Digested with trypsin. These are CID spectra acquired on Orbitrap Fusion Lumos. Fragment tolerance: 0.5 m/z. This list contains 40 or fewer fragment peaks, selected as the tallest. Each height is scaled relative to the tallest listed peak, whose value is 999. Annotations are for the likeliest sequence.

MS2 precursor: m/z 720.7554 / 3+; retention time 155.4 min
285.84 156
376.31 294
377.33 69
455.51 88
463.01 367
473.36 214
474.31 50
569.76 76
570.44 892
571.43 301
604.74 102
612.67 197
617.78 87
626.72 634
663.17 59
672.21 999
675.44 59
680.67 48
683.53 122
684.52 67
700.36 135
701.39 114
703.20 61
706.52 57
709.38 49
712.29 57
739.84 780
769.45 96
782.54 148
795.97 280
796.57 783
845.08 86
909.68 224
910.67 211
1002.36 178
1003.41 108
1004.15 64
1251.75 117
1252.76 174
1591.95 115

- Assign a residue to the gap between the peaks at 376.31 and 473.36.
  The spacing comes out at 97.05. That corresponds to proline (P), residue mass 97.05.

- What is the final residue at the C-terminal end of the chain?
  Residue: lysine (K).

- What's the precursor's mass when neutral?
  Neutral mass = 3 × (m/z − 1.00728) = 2159.244 Da.

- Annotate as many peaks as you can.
  376.31 = y1+ +K[TMT6plex], 473.36 = y2+ +P, 570.44 = y3+ +P, 285.84 = y3++, 683.53 = y4+ +I, 909.68 = y6+ +PE, 455.51 = y6++, 712.29 = b3+ +[TMT6plex]-YYR, 463.01 = b5++ +PD, 569.76 = b7++ +LT, 1251.75 = b8+ +I, 626.72 = b8++, 739.84 = b10++ +PE, 795.97 = b11++ +I, 617.78 = b8-H2O++ or b8-NH3++, 377.33 = y1+ iso1, 474.31 = y2+ iso1, 571.43 = y3+ iso1

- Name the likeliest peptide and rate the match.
  [TMT6plex]-YYRPDLTIPEIPPK[TMT6plex] - 99%

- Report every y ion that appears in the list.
  y1, y2, y3, y4 and y6.

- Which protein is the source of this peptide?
  Ubiquinol-cytochrome c reductase complex assembly factor 6 (UQCC6, Q69YU5), residues 31 to 44.

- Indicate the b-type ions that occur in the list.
  b3, b5, b7, b8, b10 and b11.